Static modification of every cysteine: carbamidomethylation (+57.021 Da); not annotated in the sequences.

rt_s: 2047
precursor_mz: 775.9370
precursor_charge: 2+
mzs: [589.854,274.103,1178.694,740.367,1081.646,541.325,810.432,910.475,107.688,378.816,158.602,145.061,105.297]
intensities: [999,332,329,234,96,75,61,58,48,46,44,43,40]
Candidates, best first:
1. SGEVPPQKLQALQR [strong, 90%]
Monoisotopic mass: 1549.8576 Da | Error: +1.2 ppm | Matched intensity: 78% | Bonds covered: 4 of 13
Fragment assignments:
1081.646 y9
541.325 y9++
1178.694 y10
589.854 y10++
145.061 b2
274.103 b3

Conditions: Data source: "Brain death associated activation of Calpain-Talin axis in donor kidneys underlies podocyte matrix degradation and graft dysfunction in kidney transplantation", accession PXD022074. The sample was obtained from Homo sapiens. The sample: run type: fraction series; material: kidney cortex biopsy, pooled; fraction: gel slice 20. For digestion, trypsin was used. Spectra from Q Exactive HF.